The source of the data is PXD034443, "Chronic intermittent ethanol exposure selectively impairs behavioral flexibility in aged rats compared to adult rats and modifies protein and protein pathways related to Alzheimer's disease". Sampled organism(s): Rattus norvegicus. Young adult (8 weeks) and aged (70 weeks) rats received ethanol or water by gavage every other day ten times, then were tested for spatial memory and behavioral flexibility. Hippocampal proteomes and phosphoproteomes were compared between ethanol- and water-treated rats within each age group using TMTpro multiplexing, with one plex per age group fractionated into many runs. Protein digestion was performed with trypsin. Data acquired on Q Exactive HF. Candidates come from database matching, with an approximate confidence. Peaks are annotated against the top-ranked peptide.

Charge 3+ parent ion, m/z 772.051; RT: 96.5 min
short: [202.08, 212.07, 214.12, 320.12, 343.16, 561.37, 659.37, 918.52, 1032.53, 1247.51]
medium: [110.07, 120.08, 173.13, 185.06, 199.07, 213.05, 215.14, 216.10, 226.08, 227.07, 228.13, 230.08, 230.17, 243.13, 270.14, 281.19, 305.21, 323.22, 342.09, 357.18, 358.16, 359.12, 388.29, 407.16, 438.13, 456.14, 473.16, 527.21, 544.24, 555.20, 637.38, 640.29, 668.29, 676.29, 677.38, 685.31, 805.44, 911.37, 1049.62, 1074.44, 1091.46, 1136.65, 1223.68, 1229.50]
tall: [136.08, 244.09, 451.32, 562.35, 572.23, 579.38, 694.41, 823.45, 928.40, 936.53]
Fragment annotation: 451.32 is y1 +K[TMTpro] | 579.38 is y2 +Q | 694.41 is y3 +D | 823.45 is y4 +E | 936.53 is y5 +L | 1049.62 is y6 +I | 1136.65 is y7 +S | 1223.68 is y8 +S | 230.08 is b2 +DN | 359.12 is b3 +E | 473.16 is b4 +N | 572.23 is b5 +V | 685.31 is b6 +I | 928.40 is b8 +NE | 1091.46 is b9 +Y | 561.37 is y2-H2O | 562.35 is y2-NH3 | 677.38 is y3-NH3 | 805.44 is y4-H2O | 918.52 is y5-H2O | 212.07 is b2-H2O | 213.05 is b2-NH3 | 342.09 is b3-NH3 | 456.14 is b4-NH3 | 555.20 is b5-NH3 | 668.29 is b6-NH3 | 911.37 is b8-NH3 | 1074.44 is b9-NH3 | 1247.51 is b11-H2O | 202.08 is a2 | 544.24 is a5 | 214.12 is int(NV) | 215.14 is int(LE-CO) | 216.10 is int(NE-CO) | 226.08 is int(NE-H2O) | 228.13 is int(IN) | 243.13 is int(LE) | 244.09 is int(NE) | 343.16 is int(ENV) | 357.18 is int(INE) | 358.16 is int(LED) | 407.16 is int(NEY) | 136.08 is imm Y | 305.21 is tag ion
Best match: DNENVINEYSSILEDQK[TMTpro] (0.99)
Chemical formula: C92[13C]7H157N23[15N]2O38
Calculated monoisotopic mass: 2313.1297 Da
Share of listed intensity explained: 87%
Cleavages seen: 14 of 16
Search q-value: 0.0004
Taxon: Rattus norvegicus